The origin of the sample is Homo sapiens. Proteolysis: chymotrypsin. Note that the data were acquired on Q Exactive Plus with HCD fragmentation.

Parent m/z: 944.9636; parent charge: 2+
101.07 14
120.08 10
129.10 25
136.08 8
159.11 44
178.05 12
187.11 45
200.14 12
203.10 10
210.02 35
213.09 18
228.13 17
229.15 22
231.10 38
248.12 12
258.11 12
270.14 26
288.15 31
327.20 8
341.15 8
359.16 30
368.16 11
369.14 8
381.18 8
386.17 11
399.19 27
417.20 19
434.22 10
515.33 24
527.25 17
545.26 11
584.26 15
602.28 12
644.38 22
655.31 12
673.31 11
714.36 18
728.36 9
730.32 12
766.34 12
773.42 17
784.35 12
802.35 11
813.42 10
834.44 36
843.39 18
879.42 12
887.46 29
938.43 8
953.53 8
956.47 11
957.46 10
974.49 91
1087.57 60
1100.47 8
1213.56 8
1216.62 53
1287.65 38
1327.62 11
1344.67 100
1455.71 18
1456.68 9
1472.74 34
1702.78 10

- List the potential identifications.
  SVTEQGAELSNEERNLL [99%]

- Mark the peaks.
  Imm-Q at 101.07, a(2) at 159.11, b(2) at 187.11, int(NL-CO) at 200.14, int(TE-CO) at 203.10, int(TE-H2O) at 213.09, int(NL) at 228.13, int(TE) at 231.10, int(EQ) at 258.11, b(3)-H2O at 270.14, b(3) at 288.15, int(TEQ-H2O) at 341.15, int(TEQ) at 359.16, int(EQGA) at 386.17, b(4)-H2O at 399.19, b(4) at 417.20, y(4) at 515.33, b(5)-H2O at 527.25, b(5) at 545.26, b(6)-H2O at 584.26, b(6) at 602.28, y(5) at 644.38, b(7)-H2O at 655.31, b(7) at 673.31, y(13)-NH3^2 at 728.36, y(6) at 773.42, b(8)-H2O at 784.35, b(8) at 802.35, b(16)^2 at 879.42, y(7) at 887.46, y(8)-H2O at 956.47, y(8)-NH3 at 957.46, y(8) at 974.49, y(9) at 1087.57, y(10) at 1216.62, y(11) at 1287.65, y(12) at 1344.67, y(13)-NH3 at 1455.71, y(13) at 1472.74

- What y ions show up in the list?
  y4, y5, y6, y7, y8, y9, y10, y11, y12 and y13.

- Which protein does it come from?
  14-3-3 protein zeta/delta (YWHAZ, P63104), residues 28 to 44.

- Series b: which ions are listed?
  b2, b3, b4, b5, b6, b7, b8 and b16.

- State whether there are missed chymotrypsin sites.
  The chain stayed uncut after L9 and L16, which makes 2.